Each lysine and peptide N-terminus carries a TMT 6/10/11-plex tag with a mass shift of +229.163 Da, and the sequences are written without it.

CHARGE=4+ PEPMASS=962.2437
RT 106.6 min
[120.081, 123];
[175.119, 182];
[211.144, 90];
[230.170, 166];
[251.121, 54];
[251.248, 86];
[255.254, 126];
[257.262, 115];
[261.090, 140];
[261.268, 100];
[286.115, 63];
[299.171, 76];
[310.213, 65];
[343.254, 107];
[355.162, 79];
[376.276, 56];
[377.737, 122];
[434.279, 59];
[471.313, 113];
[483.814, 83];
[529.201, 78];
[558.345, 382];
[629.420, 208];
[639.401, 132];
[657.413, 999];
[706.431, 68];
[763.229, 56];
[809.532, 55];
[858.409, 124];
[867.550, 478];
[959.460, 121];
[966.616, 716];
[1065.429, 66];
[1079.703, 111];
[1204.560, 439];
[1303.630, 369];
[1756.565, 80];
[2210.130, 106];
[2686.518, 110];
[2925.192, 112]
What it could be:
#1 IQSVPLVIGQFMEMVDQNNGIVGSTTGSNYYVR (high, 90%)
Modified residues: only the fixed ones
Formula: C166[13C]4H270N43[15N]O53S2
Monoisotopic mass: 3844.9331 Da
Bond coverage: 12 of 32
Neutral mass: 3844.946 Da
Order taken from the database: P5-L6, G9-I21, G23-T25, G27-V32
Peaks accounted for:
657.413  b4
966.616  b7
867.550  b6
1204.560  y11
558.345  b3
1303.630  y12
629.420  a4
175.119  y1
230.170  whole tag
261.090  internal ME
639.401  b4-H2O
858.409  y7
120.081  imm(F)
959.460  y8
471.313  b2
1079.703  b8
343.254  b1
211.144  internal PL
299.171  internal IGQ
310.213  internal VPL
286.115  internal NNG

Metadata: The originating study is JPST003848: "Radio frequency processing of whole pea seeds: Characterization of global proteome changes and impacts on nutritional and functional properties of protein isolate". This one is from Lathyrus oleraceus subsp. oleraceus. Sample details: material: seed protein isolate. The protein sample was treated with trypsin for digestion. The spectra were recorded on Q Exactive.